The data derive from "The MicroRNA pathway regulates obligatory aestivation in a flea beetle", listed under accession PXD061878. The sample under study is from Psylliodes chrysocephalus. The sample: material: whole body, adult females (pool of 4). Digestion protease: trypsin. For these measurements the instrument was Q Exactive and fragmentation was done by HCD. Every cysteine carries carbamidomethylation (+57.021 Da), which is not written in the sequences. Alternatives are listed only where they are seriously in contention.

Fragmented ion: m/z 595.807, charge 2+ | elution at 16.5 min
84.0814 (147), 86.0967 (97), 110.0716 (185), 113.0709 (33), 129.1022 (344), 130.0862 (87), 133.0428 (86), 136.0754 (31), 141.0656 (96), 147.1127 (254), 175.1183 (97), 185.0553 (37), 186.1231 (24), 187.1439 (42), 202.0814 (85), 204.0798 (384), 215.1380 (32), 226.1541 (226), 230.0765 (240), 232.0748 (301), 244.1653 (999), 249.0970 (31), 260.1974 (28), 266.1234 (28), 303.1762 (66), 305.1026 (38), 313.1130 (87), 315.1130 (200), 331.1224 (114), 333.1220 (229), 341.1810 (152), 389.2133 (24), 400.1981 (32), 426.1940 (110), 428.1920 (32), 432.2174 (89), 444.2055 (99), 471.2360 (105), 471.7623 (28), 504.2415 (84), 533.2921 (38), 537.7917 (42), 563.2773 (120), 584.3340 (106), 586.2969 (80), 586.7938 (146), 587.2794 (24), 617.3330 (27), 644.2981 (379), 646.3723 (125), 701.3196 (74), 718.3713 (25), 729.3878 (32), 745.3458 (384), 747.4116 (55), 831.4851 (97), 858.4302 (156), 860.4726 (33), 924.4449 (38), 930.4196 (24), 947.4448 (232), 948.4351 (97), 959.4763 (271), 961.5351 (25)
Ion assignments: 147.1127 [y1 +K] | 244.1653 [y2 +P] | 584.3340 [y5 +PKD] | 747.4116 [y6 +Y] | 860.4726 [y7 +L] | 961.5351 [y8 +T] | 230.0765 [b2 +ND] | 331.1224 [b3 +T] | 444.2055 [b4 +L] | 947.4448 [b8] | 129.1022 [y1-H2O] | 130.0862 [y1-NH3] | 226.1541 [y2-H2O] | 341.1810 [y3-H2O] | 729.3878 [y6-H2O] | 313.1130 [b3-H2O] | 426.1940 [b4-H2O] | 930.4196 [b8-NH3] | 202.0814 [a2] | 586.7938 [precursor-H2O++] | 504.2415 [internal YPKD] | 84.0814 [imm K-NH3] | 86.0967 [imm L/I] | 136.0754 [imm Y]
Sequences that fit:
1. NDTLYPKDPK - 99%
Calculated monoisotopic mass: 1189.5979 Da
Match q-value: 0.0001
Further peaks fit a co-eluting peptide: CATITPDEQR, 2+, precursor 595.78. Ions: 175.1183 [y1] | 232.0748 [b2] | 303.1762 [y2] | 333.1220 [b3] | 432.2174 [y3] | 644.2981 [y5] | 745.3458 [y6] | 858.4302 [y7] | 959.4763 [y8]